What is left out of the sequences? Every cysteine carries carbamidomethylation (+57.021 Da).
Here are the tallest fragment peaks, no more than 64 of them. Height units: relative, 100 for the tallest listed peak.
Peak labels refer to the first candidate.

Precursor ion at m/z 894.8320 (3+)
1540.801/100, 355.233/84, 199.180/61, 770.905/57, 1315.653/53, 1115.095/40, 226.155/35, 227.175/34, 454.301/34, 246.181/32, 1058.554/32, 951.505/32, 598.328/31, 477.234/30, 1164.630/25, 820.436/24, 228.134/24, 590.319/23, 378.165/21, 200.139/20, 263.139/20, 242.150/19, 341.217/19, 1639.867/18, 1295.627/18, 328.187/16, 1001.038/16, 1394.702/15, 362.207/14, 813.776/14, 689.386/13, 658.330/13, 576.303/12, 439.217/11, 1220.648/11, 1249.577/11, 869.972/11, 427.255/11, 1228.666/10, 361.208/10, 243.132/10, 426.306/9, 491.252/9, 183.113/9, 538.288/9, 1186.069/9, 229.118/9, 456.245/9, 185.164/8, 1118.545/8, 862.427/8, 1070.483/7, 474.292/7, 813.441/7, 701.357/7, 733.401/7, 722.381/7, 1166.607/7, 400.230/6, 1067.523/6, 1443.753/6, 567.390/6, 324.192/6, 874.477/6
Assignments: y2 +VK (246.18), y3 +D (361.21), y4 +L (474.29), y7 +ECV (862.43), y11 (1315.65), y11++ (658.33), y12 +K (1443.75), y12++ (722.38), y13 +P (1540.80), y13++ (770.91), y14 +V (1639.87), y14++ (820.44), y15++ +V (869.97), y16++ +Y (951.51), y17++ +V (1001.04), y18++ +D (1058.55), y19++ +I (1115.10), y20++ +V (1164.63), y21++ +Q (1228.67), b2 +LL (227.18), b3 +Q (355.23), b4 +V (454.30), b5 +I (567.39), a2 (199.18), a4 (426.31), int. QV-CO (200.14), int. PK (226.16), int. QV (228.13), int. ID (229.12), int. LQ (242.15), int. VY (263.14), int. VID (328.19), int. LQV (341.22), int. VYV (362.21), int. DVY (378.17), int. VIDV (427.26), int. QVID (456.25), int. DVYV (477.23), int. IDVY (491.25)
Candidate peptides:
1) LLQVIDVYVVPKPNLEECVLDVK - 99%
PTMs: only the fixed ones; Elemental formula: C123H204N28O36S; Mass error: +1.0 ppm; Backbone bonds with an ion: 15 of 22; Protein: Nuclease SbcCD subunit D (sbcD, O67727); Taxon: Aquifex aeolicus; Precursor neutral mass: 2681.474 Da; Order not shown by the fragments: P13-E16, E17-V19, V22-K23
Probable second peptide in the scan: ELLNAMDEYIPTPQR (2+, m/z 895.44): b2 (243.13), y3 (400.23), y5 (598.33), y7 (874.48), y9 (1118.55)

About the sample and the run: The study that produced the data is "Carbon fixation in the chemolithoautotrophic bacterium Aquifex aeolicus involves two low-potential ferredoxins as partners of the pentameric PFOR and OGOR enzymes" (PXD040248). Material from Aquifex aeolicus was analysed. The sample: strain: VF5; material: cells; medium: SME mineral medium with thiosulfate under H2/CO2; time: late exponential phase; extract: total protein extract (5% SDS), S-Trap digestion. Protein cleavage by trypsin. Note that the data were acquired on Q Exactive with HCD fragmentation.